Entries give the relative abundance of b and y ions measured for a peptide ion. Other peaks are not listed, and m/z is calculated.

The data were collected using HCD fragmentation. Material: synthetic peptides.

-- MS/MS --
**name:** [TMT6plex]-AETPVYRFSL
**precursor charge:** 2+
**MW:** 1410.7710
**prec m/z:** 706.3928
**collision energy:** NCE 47
|m/e|intensity|assignment|
|-----|-----|-----|
|531.298|10000|b3|
|430.250|6802|b2|
|301.207|3899|b1|
|727.419|3101|b5|
|219.134|1300|y2|
|881.488|800|y7|
|628.350|700|b4|
|132.102|600|y1|
|522.303|600|y4|
|982.536|600|y8|
|523.795|500|b7^2|
|890.482|500|b6|
|685.367|400|y5|
|366.202|200|y3|
|784.435|200|y6|
|1111.578|200|y9|
|556.293|100|y9^2|

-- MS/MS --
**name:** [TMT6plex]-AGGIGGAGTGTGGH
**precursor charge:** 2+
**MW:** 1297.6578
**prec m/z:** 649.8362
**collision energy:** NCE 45
|m/e|intensity|assignment|
|-----|-----|-----|
|156.077|10000|y1|
|415.250|2900|b3|
|213.098|2800|y2|
|642.377|2500|b6|
|270.120|1700|y3|
|528.334|1500|b4|
|301.207|1300|b1|
|585.356|1200|b5|
|713.414|1100|b7|
|770.436|900|b8|
|358.229|800|b2|
|371.167|600|y4|
|428.189|500|y5|
|871.484|300|b9|
|928.505|300|b10|
|529.237|100|y6|
|586.258|100|y7|
|1029.553|100|b11|
|1086.574|100|b12|

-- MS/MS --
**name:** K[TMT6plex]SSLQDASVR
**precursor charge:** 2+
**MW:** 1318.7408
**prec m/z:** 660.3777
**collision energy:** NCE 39
|m/e|intensity|assignment|
|-----|-----|-----|
|432.257|10000|y4|
|888.499|5601|b6|
|175.119|3799|y1|
|645.413|1700|b4|
|532.329|1500|b3|
|773.472|1200|b5|
|1046.568|1200|b8|
|444.753|900|b6^2|
|1145.636|900|b9|
|875.458|800|y8|
|445.297|700|b2|
|361.219|500|y3|
|959.536|400|b7|

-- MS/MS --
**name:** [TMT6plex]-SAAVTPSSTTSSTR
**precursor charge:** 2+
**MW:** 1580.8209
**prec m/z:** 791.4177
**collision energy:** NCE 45
|m/e|intensity|assignment|
|-----|-----|-----|
|459.276|10000|b3|
|388.239|6299|b2|
|558.345|5400|b4|
|317.202|5098|b1|
|659.393|3999|b5|
|175.119|3799|y1|
|923.443|1600|y9|
|450.231|900|y4|
|276.167|800|y2|
|363.199|800|y3|
|551.278|700|y5|
|1024.491|500|y10|
|843.477|400|b7|
|652.326|300|y6|
|739.358|300|y7|
|826.390|300|y8|
|1123.559|300|y11|
|1265.633|300|y13|
|930.509|200|b8|

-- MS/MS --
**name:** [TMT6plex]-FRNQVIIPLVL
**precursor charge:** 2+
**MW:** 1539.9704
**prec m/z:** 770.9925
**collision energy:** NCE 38
|m/e|intensity|assignment|
|-----|-----|-----|
|494.301|10000|b6^2|
|550.843|9502|b7^2|
|437.758|5498|b5^2|
|599.369|4900|b8^2|
|655.911|3401|b9^2|
|1100.678|2600|b7|
|987.594|2200|b6|
|231.170|1600|y2|
|441.307|1400|y4|
|874.510|1100|b5|
|705.445|500|b10^2|
|1310.815|500|b9|
|132.102|200|y1|
|533.340|200|b2|
|775.441|200|b4|
|344.254|100|y3|
|554.391|100|y5|
|647.383|100|b3|

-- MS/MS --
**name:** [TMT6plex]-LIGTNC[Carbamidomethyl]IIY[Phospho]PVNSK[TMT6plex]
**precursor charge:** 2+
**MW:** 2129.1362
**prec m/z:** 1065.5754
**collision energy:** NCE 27
|m/e|intensity|assignment|
|-----|-----|-----|
|773.472|10000|y5|
|376.276|6499|y1|
|456.338|6299|b2|
|343.254|5698|b1|
|1357.679|5698|b9|
|1114.649|5498|b8|
|1001.565|5298|b7|
|577.351|4299|y3|
|463.308|3899|y2|
|1129.586|3401|y7|
|888.481|3201|b6|
|1242.670|2800|y8|
|728.450|2400|b5|
|1674.812|2000|y12|
|1402.700|1600|y9|
|513.360|1500|b3|
|614.407|1500|b4|
|894.452|1300|y13^2|

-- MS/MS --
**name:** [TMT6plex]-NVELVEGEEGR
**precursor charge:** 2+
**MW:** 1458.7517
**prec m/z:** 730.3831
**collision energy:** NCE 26
|m/e|intensity|assignment|
|-----|-----|-----|
|547.247|10000|y5|
|232.140|8398|y2|
|913.519|7798|b6|
|1228.626|6602|b9|
|572.324|5801|b3|
|361.183|5698|y3|
|1099.583|5601|b8|
|784.477|5298|b5|
|888.442|4500|y8|
|344.213|4299|b1|
|1017.485|4099|y9|
|443.282|3601|b2|
|685.408|3201|b4|
|1116.553|3101|y10|
|775.358|2300|y7|
|676.290|1899|y6|
|175.119|900|y1|
|1285.647|800|b10|

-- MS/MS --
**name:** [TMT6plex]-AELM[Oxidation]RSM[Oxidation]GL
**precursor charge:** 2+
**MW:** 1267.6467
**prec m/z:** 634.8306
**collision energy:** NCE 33
|m/e|intensity|assignment|
|-----|-----|-----|
|430.250|10000|b2|
|301.207|6763|b1|
|543.334|5884|b3|
|423.739|5293|b5^2|
|189.123|3235|y2|
|540.773|2942|b7^2|
|467.255|2646|b6^2|
|569.283|2646|b8^2|
|690.369|2646|b4|
|336.159|2354|y3|
|839.411|1765|y7|
|423.191|1471|y4|
|968.454|1471|y8|
|132.102|883|y1|

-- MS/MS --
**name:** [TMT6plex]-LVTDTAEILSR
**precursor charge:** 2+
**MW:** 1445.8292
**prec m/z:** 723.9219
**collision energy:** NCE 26
|m/e|intensity|assignment|
|-----|-----|-----|
|789.446|10000|y7|
|658.397|9287|b4|
|343.254|7144|b1|
|959.525|5713|b7|
|1104.589|5713|y10|
|442.323|4285|b2|
|488.319|4285|y4|
|1005.521|4285|y9|
|175.119|2856|y1|
|1072.609|2142|b8|
|1185.693|1428|b9|
|1272.725|1428|b10|
|543.370|714|b3|
|904.473|714|y8|

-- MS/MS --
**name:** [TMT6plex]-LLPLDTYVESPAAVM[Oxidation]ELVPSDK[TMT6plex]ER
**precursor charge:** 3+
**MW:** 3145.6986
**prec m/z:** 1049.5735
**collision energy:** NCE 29
|m/e|intensity|assignment|
|-----|-----|-----|
|960.531|10000|y6|
|456.338|7617|b2|
|343.254|3809|b1|
|781.502|3572|b5|
|1360.756|3572|b10|
|331.213|3333|y3^2|
|1346.191|3333|y22^2|
|1273.724|3096|b9|
|480.769|2856|y6^2|
|1045.613|2620|b7|
|1059.600|2380|y7|
|1144.682|2380|b8|
|882.550|1904|b6|
|893.982|1904|y14^2|
|1183.609|1666|y19^2|
|1172.684|1428|y8|
|1301.726|1428|y9|
|661.419|1190|y3|
|937.498|1190|y15^2|
|1448.762|1190|y10|
|175.119|952|y1|
|586.845|714|y8^2|
|666.475|714|b4|
|724.884|714|y10^2|
|809.937|714|y12^2|
|1402.733|714|y23^2|
|1528.846|714|b12|
|1599.883|714|b13|
|1786.957|714|y14|
|530.303|476|y7^2|
|651.367|476|y9^2|
|774.419|476|y11^2|
|1002.019|476|y16^2|
|1547.830|476|y11|
|1698.952|476|b14|
|863.478|238|y5|
|1051.554|238|y17^2|
|1133.085|238|y18^2|
|1241.123|238|y20^2|
|1618.867|238|y12|
|1873.989|238|y15|

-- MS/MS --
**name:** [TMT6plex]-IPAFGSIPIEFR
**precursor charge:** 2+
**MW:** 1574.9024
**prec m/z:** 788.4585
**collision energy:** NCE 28
|m/e|intensity|assignment|
|-----|-----|-----|
|343.254|10000|b1|
|1233.663|3899|y11|
|322.187|1899|y2|
|617.335|500|y11^2|
|175.119|400|y1|
|661.367|400|y5|
|915.550|400|b7|
|1254.729|300|b10|
|511.344|200|b3|
|658.413|200|b4|
|918.504|200|y8|
|1065.573|200|y9|
|802.466|100|b6|
|1136.610|100|y10|

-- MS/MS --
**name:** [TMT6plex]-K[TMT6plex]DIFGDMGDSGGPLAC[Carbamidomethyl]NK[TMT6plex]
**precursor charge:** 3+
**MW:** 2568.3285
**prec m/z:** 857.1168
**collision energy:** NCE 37
|m/e|intensity|assignment|
|-----|-----|-----|
|567.832|10000|b6^2|
|351.731|6499|b2^2|
|721.386|6299|y4|
|650.349|5898|y3|
|719.376|5098|b9^2|
|819.914|4299|b12^2|
|490.319|3201|y2|
|376.276|2700|y1|
|702.455|2100|b2|
|791.403|1899|b11^2|
|931.523|1801|y6|
|408.273|1500|b3^2|
|1134.656|1400|b6|
|466.265|1300|y6^2|
|661.863|1300|b8^2|
|481.807|1200|b4^2|
|834.471|1200|y5|
|633.352|1100|b7^2|
|762.892|1100|b10^2|
|1045.566|900|y8|
|1132.598|900|y9|
|587.428|700|b1|
|868.440|700|b13^2|
|988.545|700|y7|
|510.318|600|b5^2|
|924.982|500|b14^2|
|962.608|500|b4|
|1304.647|400|y11|
|1437.745|400|b9|
|294.218|300|b1^2|
|1435.687|300|y12|
|325.678|200|y3^2|
|494.776|200|y7^2|
|960.500|200|b15^2|
|1019.629|200|b5|
|1638.820|200|b12|
|1247.625|100|y10|
|1265.696|100|b7|

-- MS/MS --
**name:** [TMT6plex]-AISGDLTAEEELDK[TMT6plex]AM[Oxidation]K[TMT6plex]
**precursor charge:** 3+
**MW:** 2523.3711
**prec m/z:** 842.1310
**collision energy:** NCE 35
|m/e|intensity|assignment|
|-----|-----|-----|
|673.372|10000|b5|
|301.207|7729|b1|
|414.291|5000|b2|
|1573.779|5000|b13|
|376.276|4546|y1|
|476.307|4546|y4^2|
|786.456|3635|b6|
|966.022|2727|b14^2|
|1087.583|2727|b9|
|501.323|2273|b3|
|887.504|2273|b7|
|958.541|2273|b8|
|1216.626|2273|b10|
|1001.541|1818|b15^2|
|1345.668|1818|b11|
|523.311|909|y2|
|590.362|909|y6^2|
|594.348|909|y3|
|926.511|909|y12^2|
|1056.051|909|y15^2|
|1075.059|909|b16^2|
|1458.753|909|b12|
|654.883|454|y7^2|
|719.405|454|y8^2|
|783.926|454|y9^2|
|819.445|454|y10^2|
|951.606|454|y4|
|1066.633|454|y5|
|1112.593|454|y16^2|

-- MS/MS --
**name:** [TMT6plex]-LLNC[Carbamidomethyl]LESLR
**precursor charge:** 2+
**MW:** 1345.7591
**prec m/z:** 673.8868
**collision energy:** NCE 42
|m/e|intensity|assignment|
|-----|-----|-----|
|288.203|10000|y2|
|175.119|6401|y1|
|343.254|2000|b1|
|1004.519|2000|y8|
|730.412|1801|b4|
|375.235|1500|y3|
|570.381|1500|b3|
|456.338|1000|b2|
|891.435|700|y7|
|972.539|600|b6|
|843.496|500|b5|
|777.392|400|y6|
|1059.571|400|b7|
|504.278|300|y4|
|617.362|300|y5|